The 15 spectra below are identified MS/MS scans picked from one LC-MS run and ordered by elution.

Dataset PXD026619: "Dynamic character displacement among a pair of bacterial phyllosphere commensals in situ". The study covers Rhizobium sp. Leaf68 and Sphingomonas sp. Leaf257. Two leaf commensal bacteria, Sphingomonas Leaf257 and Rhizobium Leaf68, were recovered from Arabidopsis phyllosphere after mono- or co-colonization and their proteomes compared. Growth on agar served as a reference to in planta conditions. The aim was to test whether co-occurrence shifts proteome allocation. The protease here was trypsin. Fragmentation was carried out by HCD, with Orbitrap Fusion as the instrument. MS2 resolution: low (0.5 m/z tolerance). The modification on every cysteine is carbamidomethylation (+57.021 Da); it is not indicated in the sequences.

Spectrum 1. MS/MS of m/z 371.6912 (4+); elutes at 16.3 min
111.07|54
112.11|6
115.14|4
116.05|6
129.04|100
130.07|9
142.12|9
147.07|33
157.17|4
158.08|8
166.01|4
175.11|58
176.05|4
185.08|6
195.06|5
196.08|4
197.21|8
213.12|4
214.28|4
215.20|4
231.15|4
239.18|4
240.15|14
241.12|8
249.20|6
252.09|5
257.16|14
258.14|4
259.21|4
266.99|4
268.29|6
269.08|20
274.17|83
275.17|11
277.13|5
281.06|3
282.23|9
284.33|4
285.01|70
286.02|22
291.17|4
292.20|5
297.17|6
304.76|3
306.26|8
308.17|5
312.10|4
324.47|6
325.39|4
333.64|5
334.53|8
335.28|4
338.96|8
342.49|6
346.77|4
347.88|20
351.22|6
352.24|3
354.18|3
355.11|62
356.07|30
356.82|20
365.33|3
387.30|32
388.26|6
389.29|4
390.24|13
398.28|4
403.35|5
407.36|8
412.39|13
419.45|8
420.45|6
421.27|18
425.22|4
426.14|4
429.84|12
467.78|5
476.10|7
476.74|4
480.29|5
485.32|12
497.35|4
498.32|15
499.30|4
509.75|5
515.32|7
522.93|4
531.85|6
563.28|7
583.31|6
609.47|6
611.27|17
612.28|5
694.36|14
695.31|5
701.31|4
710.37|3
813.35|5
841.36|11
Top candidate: MHRGETEQQIVR
Probability: 99%
Elemental formula: C60H102N22O20S
Calculated mass: 1482.7361 Da
Marked peaks: y1-17 at 158.08; y1 at 175.11; y2-17 at 257.16; b2 at 269.08; y2 at 274.17; b6-18^2 at 347.88; y3 at 387.30; y3 M+1 at 388.26; b7-18^2 at 412.39; b7^2 at 421.27; b3 at 425.22; b8^2 at 485.32; y4-17 at 498.32; y4-17 M+1 at 499.30; y4 at 515.32; b5 at 611.27; b5 M+1 at 612.28; b7 at 841.36

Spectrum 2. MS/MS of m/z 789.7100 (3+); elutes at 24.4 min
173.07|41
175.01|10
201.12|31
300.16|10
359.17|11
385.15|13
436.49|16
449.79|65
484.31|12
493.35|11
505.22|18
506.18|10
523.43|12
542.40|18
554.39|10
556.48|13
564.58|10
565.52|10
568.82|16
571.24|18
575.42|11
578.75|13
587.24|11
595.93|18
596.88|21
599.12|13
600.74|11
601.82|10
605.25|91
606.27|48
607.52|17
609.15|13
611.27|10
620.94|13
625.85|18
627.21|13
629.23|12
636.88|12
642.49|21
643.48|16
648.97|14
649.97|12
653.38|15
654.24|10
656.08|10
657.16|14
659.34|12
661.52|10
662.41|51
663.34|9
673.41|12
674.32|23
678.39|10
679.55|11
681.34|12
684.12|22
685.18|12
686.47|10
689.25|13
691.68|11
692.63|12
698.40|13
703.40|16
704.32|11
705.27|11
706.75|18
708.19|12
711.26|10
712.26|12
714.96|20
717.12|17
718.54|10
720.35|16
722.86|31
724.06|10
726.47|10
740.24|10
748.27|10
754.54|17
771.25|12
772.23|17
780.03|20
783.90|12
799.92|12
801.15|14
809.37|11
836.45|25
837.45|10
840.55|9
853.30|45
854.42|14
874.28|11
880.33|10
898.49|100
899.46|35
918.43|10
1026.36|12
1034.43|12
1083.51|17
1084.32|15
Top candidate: SIVSSRPNGEEQGQPSAHEMAR
Probability: 90%
Elemental formula: C95H155N33O36S
Calculated mass: 2366.1033 Da
Marked peaks: a2 at 173.07; y1 at 175.01; b2 at 201.12; b3 at 300.16; b9^2 or y8^2 at 449.79; b11^2 at 578.75; y8 or b9 at 898.49; y9 at 1026.36; y19^2 at 1034.43; y10 at 1083.51

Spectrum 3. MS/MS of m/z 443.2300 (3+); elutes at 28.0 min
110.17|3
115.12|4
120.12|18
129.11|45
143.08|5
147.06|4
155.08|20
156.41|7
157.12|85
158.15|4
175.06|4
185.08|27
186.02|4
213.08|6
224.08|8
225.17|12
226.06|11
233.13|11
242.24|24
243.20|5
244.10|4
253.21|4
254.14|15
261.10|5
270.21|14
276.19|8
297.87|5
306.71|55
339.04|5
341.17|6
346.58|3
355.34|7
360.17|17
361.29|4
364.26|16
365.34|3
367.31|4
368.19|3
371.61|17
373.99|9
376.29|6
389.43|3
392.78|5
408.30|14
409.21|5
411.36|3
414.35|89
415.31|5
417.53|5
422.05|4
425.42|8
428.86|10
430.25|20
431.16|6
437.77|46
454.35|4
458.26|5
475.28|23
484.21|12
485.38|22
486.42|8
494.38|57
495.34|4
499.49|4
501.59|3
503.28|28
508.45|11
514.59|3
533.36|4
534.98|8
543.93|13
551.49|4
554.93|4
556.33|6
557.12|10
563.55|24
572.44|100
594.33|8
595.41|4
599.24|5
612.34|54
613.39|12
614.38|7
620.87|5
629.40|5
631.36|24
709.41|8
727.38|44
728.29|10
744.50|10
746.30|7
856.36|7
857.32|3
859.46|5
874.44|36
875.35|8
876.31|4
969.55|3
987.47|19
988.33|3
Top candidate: SPGVLFDHDRGK
Probability: 99%
Elemental formula: C58H90N18O18
Calculated mass: 1326.6680 Da
Marked peaks: immonium H at 110.17; immonium F at 120.12; y1-18 at 129.11; y1 at 147.06; a2 at 157.12; b2 at 185.08; b3-18 at 224.08; b3 at 242.24; y5^2 at 306.71; b4 at 341.17; y3 at 360.17; y3 M+1 at 361.29; y6^2 at 364.26; y11^3 at 414.35; y7-18^2 at 428.86; y7^2 at 437.77; b5 at 454.35; y4-17 at 458.26; y4 at 475.28; y8^2 at 494.38; y9^2 at 543.93; y10^2 at 572.44; y5-18 at 594.33; y5 at 612.34; y5 M+1 at 613.39; y11^2 at 620.87; y6 at 727.38; y6 M+1 at 728.29; y7 at 874.44; y7 M+1 at 875.35; y8 at 987.47; y8 M+1 at 988.33

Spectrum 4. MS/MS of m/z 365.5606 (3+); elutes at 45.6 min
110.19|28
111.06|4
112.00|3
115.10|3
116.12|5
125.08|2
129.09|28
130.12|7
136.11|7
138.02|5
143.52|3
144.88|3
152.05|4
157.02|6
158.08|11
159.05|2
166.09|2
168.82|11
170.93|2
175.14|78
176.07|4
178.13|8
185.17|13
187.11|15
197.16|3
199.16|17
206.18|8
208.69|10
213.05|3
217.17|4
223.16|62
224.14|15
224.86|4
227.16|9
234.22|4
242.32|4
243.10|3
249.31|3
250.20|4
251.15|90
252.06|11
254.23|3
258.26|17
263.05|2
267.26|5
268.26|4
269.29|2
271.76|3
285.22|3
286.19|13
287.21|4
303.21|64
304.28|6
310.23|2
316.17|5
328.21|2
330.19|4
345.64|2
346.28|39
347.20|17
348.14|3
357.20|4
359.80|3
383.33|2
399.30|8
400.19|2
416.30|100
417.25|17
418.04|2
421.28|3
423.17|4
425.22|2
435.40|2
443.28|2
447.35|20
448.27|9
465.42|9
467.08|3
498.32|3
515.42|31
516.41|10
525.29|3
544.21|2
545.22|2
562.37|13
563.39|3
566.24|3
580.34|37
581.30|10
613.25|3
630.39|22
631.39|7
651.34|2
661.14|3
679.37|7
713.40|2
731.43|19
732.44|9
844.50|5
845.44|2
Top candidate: HLLTDVLKR
Probability: 99%
Elemental formula: C49H87N15O13
Calculated mass: 1093.6608 Da
Marked peaks: y1-17 at 158.08; y1 at 175.14; y3^2 at 208.69; a2 at 223.16; b2 at 251.15; y4^2 at 258.26; y2-18 at 285.22; y2-17 at 286.19; y2 at 303.21; b3-18 at 346.28; y3-17 at 399.30; y3-17 M+1 at 400.19; y3 at 416.30; y3 M+1 at 417.25; b4 at 465.42; y4 at 515.42; y4 M+1 at 516.41; b5 at 580.34; b5 M+1 at 581.30; y5 at 630.39; y5 M+1 at 631.39; b6 at 679.37; y6 at 731.43; y6 M+1 at 732.44; y7 at 844.50; y7 M+1 at 845.44

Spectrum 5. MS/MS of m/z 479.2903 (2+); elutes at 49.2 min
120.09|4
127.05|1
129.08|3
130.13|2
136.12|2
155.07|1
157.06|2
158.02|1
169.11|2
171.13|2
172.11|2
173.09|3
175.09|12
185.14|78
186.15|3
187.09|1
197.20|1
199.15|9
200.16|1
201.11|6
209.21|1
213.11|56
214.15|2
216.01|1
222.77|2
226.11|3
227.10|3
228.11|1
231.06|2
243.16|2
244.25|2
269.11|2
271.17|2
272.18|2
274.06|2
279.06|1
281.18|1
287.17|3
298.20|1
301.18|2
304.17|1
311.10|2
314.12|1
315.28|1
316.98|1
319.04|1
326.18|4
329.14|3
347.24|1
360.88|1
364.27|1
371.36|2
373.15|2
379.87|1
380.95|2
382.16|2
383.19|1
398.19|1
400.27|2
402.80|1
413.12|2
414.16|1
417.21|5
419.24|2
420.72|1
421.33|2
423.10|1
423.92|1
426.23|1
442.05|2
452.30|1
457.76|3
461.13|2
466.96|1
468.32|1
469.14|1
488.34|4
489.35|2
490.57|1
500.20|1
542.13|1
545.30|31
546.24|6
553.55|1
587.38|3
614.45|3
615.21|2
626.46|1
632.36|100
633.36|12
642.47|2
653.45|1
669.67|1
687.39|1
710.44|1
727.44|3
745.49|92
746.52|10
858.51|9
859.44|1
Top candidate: VLISGALER
Probability: 99%
Elemental formula: C42H76N12O13
Calculated mass: 956.5655 Da
Marked peaks: y1 at 175.09; a2 at 185.14; b2 at 213.11; y2-17 at 287.17; b3 at 326.18; y3-17 at 400.27; b4 at 413.12; y3 at 417.21; y4 at 488.34; y4 M+1 at 489.35; y5 at 545.30; y5 M+1 at 546.24; y6 at 632.36; y6 M+1 at 633.36; y7-18 at 727.44; y7 at 745.49; y7 M+1 at 746.52; y8 at 858.51; y8 M+1 at 859.44

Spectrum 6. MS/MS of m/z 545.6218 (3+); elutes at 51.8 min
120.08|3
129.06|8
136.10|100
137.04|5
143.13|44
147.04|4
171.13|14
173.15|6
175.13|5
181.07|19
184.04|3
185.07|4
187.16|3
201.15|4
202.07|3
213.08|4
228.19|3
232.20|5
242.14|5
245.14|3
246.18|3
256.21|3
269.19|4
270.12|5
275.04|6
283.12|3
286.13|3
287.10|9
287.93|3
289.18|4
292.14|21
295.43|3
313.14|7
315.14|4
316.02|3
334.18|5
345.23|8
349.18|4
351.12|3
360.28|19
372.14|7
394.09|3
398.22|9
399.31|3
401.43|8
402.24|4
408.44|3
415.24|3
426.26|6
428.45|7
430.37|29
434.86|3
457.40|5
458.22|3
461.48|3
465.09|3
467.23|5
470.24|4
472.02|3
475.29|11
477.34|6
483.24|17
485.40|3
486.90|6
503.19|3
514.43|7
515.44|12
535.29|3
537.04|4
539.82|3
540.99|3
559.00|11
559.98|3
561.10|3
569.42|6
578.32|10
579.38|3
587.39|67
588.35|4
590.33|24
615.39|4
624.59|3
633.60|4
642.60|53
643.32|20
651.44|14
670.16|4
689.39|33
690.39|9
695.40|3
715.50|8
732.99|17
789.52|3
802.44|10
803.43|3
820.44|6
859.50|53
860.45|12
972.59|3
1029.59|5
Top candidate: GLYQGSGIGLVDDKGR
Probability: 99%
Elemental formula: C70H115N21O24
Calculated mass: 1633.8424 Da
Marked peaks: immonium Y at 136.10; a2 at 143.13; b2 at 171.13; y1 at 175.13; y2 at 232.20; b3 at 334.18; y6^2 at 345.23; y3 at 360.28; y8^2 at 430.37; y4 at 475.29; y9^2 at 486.90; y10^2 at 515.44; y11^2 at 559.00; a6 or y12-18^2 at 578.32; y12^2 at 587.39; y5 at 590.33; y13-18^2 at 642.60; y13^2 at 651.44; y6 at 689.39; y6 M+1 at 690.39; y14^2 at 732.99; y15^2 at 789.52; y7 at 802.44; y7 M+1 at 803.43; y8 at 859.50; y8 M+1 at 860.45; y9 at 972.59; y10 at 1029.59

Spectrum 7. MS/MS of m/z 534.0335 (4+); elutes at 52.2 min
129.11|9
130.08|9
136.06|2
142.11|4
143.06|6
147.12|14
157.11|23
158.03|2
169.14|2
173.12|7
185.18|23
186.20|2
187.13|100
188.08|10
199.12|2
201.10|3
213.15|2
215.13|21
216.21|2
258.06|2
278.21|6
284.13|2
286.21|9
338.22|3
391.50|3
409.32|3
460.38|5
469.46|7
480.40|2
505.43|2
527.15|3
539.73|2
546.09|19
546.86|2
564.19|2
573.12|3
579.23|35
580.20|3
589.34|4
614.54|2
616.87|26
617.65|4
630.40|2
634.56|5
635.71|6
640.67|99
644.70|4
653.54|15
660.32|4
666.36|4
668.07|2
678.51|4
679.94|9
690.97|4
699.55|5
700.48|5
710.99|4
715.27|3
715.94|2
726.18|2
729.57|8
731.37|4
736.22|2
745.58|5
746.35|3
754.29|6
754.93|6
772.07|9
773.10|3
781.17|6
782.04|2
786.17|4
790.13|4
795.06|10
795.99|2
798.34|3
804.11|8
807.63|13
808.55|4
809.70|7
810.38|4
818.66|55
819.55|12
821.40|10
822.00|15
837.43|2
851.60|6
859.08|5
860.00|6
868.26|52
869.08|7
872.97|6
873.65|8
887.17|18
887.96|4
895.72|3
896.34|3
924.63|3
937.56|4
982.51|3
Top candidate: TIALVGASDRPDRPSYGVMK
Probability: 99%
Elemental formula: C92H153N27O29S
Calculated mass: 2132.1048 Da
Marked peaks: y1-18 at 129.11; immonium Y at 136.06; y1 at 147.12; a2 at 187.13; b2 at 215.13; y2 at 278.21; b3 at 286.21; y15^3 at 546.09; y16^3 or y5-18 at 579.23; y17^3 at 616.87; y18^3 at 640.67; y11^2 at 653.54; y15^2 at 818.66; y16^2 at 868.26; y8 at 937.56

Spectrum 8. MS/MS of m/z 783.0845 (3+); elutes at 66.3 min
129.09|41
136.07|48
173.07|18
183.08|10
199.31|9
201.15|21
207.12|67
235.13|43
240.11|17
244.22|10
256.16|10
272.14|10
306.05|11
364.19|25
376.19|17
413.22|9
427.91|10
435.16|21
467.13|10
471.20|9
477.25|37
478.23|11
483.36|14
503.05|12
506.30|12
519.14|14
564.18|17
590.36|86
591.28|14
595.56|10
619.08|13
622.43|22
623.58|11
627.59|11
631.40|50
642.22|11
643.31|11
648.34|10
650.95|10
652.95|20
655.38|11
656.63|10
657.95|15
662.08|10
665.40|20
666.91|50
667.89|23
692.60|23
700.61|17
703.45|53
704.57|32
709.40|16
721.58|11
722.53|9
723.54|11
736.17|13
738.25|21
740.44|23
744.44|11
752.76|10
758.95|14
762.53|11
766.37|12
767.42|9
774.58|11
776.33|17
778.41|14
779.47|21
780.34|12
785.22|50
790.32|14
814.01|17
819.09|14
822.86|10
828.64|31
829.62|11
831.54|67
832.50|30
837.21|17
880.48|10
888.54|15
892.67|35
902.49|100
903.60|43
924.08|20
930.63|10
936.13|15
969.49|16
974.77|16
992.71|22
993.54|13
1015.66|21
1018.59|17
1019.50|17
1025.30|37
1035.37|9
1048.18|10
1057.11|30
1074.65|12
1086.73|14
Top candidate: AYEAEKSPAAKDAIAQILTNSR
Probability: 90%
Elemental formula: C101H167N29O35
Calculated mass: 2346.2179 Da
Marked peaks: immonium Y at 136.07; a2 at 207.12; b2 at 235.13; y2-18 at 244.22; b3 at 364.19; y3 at 376.19; b4 at 435.16; y4 at 477.25; y4 M+1 at 478.23; b5 at 564.18; y5 at 590.36; y5 M+1 at 591.28; b12^2 at 631.40; y12^2 at 665.40; b13^2 at 666.91; y6 at 703.45; b14^2 at 723.54; b15^2 at 758.95; b7 at 779.47; b7 M+1 at 780.34; y15^2 at 785.22; b16^2 at 822.86; y16^2 at 828.64; y7 at 831.54; y7 M+1 at 832.50; y17^2 at 892.67; y8 at 902.49; y8 M+1 at 903.60; b18^2 at 936.13; y19^2 at 992.71; y9 at 1015.66; b10 at 1018.59; y20^2 at 1057.11; y10 at 1086.73

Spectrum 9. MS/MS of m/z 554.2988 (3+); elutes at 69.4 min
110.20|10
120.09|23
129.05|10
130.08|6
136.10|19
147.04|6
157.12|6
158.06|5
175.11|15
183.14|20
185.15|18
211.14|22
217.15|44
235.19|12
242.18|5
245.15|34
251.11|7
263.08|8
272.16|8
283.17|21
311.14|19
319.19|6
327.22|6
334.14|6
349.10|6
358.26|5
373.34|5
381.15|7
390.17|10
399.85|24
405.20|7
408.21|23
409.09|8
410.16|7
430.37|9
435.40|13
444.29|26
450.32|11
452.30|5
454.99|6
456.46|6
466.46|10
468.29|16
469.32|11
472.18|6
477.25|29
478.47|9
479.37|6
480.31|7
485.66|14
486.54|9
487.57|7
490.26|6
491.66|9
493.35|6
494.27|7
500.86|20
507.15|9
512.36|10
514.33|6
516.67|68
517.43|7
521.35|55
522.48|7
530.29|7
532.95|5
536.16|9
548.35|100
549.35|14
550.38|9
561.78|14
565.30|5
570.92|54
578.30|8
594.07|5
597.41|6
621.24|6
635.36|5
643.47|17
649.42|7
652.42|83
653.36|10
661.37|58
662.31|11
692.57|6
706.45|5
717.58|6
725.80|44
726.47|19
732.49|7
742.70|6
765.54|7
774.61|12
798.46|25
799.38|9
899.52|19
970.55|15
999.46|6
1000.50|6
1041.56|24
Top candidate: LPFYVAATHIASGSAR
Probability: 99%
Elemental formula: C76H117N21O21
Calculated mass: 1659.8733 Da
Marked peaks: immonium H at 110.20; immonium F at 120.09; immonium Y at 136.10; y1-18 at 157.12; y1 at 175.11; a2 at 183.14; b2 at 211.14; b3 at 358.26; y4 at 390.17; y8^2 at 399.85; y9^2 at 450.32; y5 at 477.25; y10^2 at 485.66; a4 at 493.35; b9^2 at 500.86; y15^3 at 516.67; y11^2 or b4 at 521.35; y6-18 at 530.29; y6 at 548.35; y6 M+1 at 549.35; y12^2 at 570.92; y13-18^2 or y7-18 at 643.47; y13^2 at 652.42; y7 at 661.37; y7 M+1 at 662.31; y14^2 at 725.80; y15^2 at 774.61; y8 at 798.46; y8 M+1 at 799.38; y9 at 899.52; y10 at 970.55; y11 at 1041.56

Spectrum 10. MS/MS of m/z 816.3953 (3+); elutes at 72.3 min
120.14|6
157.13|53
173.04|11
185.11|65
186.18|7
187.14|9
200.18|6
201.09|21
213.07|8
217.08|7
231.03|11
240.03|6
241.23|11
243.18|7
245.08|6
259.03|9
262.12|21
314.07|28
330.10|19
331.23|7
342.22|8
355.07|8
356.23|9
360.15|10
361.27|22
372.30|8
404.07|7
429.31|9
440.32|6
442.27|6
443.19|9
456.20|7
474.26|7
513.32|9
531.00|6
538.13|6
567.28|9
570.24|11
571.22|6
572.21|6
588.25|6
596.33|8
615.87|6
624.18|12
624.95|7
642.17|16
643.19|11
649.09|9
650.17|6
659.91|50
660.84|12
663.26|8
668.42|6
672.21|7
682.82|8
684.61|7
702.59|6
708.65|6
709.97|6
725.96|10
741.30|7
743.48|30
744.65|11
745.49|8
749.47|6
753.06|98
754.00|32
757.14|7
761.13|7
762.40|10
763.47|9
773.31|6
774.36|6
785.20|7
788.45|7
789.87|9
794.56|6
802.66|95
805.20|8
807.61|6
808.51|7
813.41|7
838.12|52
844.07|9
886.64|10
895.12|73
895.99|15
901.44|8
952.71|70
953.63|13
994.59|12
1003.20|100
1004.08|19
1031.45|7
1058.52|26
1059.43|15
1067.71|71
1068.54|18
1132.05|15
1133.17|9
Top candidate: IAEETDNAVWANQFDNIANRR
Probability: 99%
Elemental formula: C104H159N33O36
Calculated mass: 2446.1625 Da
Marked peaks: immonium F at 120.14; a2 or y1-18 at 157.13; b2 at 185.11; b3 at 314.07; y6^2 at 372.30; b4 at 443.19; y9^2 at 567.28; y10^2 at 624.18; y11^2 at 659.91; y6 at 743.48; y6 M+1 at 744.65; y12^2 at 753.06; b7 at 773.31; y13^2 at 802.66; y14^2 at 838.12; y15^2 at 895.12; y16^2 at 952.71; y17^2 at 1003.20; y18^2 at 1067.71; y19^2 at 1132.05

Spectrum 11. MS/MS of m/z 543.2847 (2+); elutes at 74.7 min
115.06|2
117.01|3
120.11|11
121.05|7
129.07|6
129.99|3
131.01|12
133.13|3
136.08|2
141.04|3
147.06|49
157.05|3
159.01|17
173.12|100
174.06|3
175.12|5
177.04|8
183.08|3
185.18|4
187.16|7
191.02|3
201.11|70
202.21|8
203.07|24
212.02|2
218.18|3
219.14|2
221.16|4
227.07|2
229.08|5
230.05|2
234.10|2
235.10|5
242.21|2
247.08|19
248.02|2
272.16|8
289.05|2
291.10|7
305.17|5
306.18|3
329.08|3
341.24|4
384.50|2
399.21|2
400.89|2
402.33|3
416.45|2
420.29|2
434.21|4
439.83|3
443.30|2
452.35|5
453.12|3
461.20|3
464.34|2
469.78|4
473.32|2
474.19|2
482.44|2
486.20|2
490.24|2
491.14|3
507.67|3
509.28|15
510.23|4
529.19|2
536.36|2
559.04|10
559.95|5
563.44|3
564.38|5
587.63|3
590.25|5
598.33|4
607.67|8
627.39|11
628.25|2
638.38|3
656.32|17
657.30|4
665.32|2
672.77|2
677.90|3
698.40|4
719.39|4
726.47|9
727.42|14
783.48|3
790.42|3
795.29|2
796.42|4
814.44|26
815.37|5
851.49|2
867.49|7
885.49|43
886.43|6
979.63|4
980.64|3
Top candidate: SLASAFGFGTK
Probability: 99%
Elemental formula: C50H76N12O15
Calculated mass: 1084.5553 Da
Marked peaks: immonium F at 120.11; y1-18 at 129.07; y1 at 147.06; a2 at 173.12; b2-18 at 183.08; b2 at 201.11; b3 at 272.16; y3 at 305.17; b4-18 at 341.24; y4 at 452.35; y5 at 509.28; y5 M+1 at 510.23; y6-18 at 638.38; y6 at 656.32; y6 M+1 at 657.30; y7 at 727.42; y8-18 at 796.42; y8 at 814.44; y8 M+1 at 815.37; y9-18 at 867.49; y9 at 885.49; y9 M+1 at 886.43

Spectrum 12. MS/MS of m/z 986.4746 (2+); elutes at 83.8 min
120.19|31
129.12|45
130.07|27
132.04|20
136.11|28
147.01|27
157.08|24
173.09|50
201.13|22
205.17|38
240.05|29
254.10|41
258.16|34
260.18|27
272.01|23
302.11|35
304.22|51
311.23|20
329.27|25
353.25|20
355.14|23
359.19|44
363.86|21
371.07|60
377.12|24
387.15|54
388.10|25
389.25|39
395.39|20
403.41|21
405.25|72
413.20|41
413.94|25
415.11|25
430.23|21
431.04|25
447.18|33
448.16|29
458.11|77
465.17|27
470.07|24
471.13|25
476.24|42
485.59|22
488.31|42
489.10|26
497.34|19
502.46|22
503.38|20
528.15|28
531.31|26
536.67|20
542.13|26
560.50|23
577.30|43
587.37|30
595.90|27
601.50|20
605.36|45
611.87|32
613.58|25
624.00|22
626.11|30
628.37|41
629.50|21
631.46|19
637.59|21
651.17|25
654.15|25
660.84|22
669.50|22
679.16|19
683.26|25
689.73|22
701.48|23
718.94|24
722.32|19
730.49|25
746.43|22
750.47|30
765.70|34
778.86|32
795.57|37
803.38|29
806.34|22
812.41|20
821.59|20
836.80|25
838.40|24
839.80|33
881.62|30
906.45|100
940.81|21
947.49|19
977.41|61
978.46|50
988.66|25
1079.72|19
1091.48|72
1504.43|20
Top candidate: FGVTAEYLNACDEIEIK
Probability: 99%
Elemental formula: C87H134N20O30S
Calculated mass: 1970.9295 Da
Marked peaks: y1-18 at 129.12; immonium Y at 136.11; y1 at 147.01; b2 at 205.17; y2 at 260.18; b3 at 304.22; b4-18 at 387.15; y3 at 389.25; b4 at 405.25; b5 at 476.24; y4 at 502.46; a6 at 577.30; b6-18 at 587.37; b6 at 605.36; y5 at 631.46; y6 at 746.43; y7 at 906.45; y9 at 1091.48

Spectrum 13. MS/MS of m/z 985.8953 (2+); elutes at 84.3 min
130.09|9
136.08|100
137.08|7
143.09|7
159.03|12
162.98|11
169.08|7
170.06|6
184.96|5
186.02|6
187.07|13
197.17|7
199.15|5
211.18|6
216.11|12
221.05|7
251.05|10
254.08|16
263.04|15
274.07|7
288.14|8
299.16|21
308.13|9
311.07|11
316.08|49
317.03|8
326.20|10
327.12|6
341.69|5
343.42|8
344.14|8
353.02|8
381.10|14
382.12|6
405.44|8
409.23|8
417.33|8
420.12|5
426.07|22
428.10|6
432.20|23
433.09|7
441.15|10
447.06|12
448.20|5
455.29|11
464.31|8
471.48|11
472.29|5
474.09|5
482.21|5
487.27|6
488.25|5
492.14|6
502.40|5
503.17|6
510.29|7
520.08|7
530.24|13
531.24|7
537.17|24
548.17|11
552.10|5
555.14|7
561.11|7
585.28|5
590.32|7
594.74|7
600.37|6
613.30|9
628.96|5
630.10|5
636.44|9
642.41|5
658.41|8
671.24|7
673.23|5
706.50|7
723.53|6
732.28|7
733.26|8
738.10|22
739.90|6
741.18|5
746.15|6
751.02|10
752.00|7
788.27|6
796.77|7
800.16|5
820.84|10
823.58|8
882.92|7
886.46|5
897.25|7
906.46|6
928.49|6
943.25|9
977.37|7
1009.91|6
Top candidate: WEMTPSPVEYDM(ox)YYSG
Probability: 99%
Elemental formula: C89H119N17O30S2
Calculated mass: 1969.7750 Da
Marked peaks: immonium Y at 136.08; y2 at 162.98; a2 at 288.14; y3-18 at 308.13; b2 at 316.08; y3 at 326.20; b3 at 447.06; b4-18 at 530.24; b4 at 548.17; b6 at 732.28; b8 at 928.49

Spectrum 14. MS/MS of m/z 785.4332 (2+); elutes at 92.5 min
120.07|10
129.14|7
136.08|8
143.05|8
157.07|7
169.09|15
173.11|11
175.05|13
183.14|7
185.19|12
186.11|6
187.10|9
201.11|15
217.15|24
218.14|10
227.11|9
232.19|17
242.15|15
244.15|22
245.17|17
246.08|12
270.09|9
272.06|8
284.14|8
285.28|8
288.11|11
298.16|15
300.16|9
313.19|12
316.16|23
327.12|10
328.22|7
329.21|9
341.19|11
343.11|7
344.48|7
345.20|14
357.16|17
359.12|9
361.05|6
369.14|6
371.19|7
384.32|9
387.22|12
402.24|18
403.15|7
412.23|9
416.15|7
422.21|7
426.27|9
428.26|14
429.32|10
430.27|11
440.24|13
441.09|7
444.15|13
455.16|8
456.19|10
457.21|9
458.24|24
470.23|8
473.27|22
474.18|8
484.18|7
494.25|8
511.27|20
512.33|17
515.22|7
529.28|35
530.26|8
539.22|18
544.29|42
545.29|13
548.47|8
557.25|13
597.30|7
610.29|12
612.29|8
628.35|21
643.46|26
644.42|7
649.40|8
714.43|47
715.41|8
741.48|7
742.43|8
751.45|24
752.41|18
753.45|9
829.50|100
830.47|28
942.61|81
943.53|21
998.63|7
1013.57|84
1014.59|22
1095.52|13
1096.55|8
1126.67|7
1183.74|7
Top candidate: VTDAGLAIDAVAAGLGR
Probability: 99%
Elemental formula: C67H116N20O23
Calculated mass: 1568.8522 Da
Marked peaks: y1-18 at 157.07; a2 at 173.11; y1 at 175.05; b2-18 at 183.14; b2 at 201.11; y2 at 232.19; a3 at 288.11; b3-18 at 298.16; b3 at 316.16; y3 at 345.20; a4 at 359.12; b4-18 at 369.14; y4-18 at 384.32; b4 at 387.22; y4 at 402.24; a5 at 416.15; b5-18 at 426.27; b5 at 444.15; y5 at 473.27; y5 M+1 at 474.18; a6 at 529.28; b6-18 at 539.22; y6 at 544.29; y6 M+1 at 545.29; b6 at 557.25; b7-18 at 610.29; b7 at 628.35; y7 at 643.46; y7 M+1 at 644.42; y8 at 714.43; y8 M+1 at 715.41; b8 at 741.48; y9 at 829.50; y9 M+1 at 830.47; y10 at 942.61; y10 M+1 at 943.53; a11 at 998.63; y11 at 1013.57; y11 M+1 at 1014.59; y12 at 1126.67; y13 at 1183.74

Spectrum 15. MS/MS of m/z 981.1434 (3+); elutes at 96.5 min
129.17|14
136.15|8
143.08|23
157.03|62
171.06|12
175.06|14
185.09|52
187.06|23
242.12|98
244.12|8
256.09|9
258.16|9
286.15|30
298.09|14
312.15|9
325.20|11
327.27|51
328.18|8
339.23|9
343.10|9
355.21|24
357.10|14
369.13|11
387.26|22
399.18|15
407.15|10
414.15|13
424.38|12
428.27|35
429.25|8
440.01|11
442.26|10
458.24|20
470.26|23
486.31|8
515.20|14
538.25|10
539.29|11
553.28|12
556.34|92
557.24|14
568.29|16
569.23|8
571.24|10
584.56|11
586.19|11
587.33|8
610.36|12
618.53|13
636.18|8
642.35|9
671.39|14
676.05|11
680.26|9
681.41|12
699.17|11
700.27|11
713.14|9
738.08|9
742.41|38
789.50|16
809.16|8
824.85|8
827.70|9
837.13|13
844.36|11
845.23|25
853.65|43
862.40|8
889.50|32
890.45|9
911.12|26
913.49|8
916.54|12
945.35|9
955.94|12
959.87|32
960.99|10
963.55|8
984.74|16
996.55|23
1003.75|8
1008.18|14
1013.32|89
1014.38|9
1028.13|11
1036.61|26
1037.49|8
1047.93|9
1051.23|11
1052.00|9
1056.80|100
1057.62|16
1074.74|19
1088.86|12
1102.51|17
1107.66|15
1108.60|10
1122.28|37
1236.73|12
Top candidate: ALGLDTGAMSGFDQGAVDKAFFADQPGVR
Probability: 99%
Elemental formula: C129H197N35O42S
Calculated mass: 2940.4076 Da
Marked peaks: y1-18 or a2 at 157.03; y1 at 175.06; b2 at 185.09; b3 at 242.12; a4 at 327.27; b4 at 355.21; y4 at 428.27; y4 M+1 at 429.25; a5 at 442.26; b5 at 470.26; y5-17 at 539.29; b6-18 at 553.28; y5 at 556.34; y5 M+1 at 557.24; b6 at 571.24; b7-18 at 610.36; y6 at 671.39; y12^2 or y19^3 at 676.05; b8-18 at 681.41; y7 at 742.41; y15^2 at 789.50; y16^2 at 853.65; y8 at 889.50; y8 M+1 at 890.45; y17^2 at 911.12; y18^2 at 984.74; y19^2 at 1013.32; y9 at 1036.61; y9 M+1 at 1037.49; y20^2 at 1056.80; y10 at 1107.66; y10 M+1 at 1108.60; y21^2 at 1122.28; y24^2 at 1236.73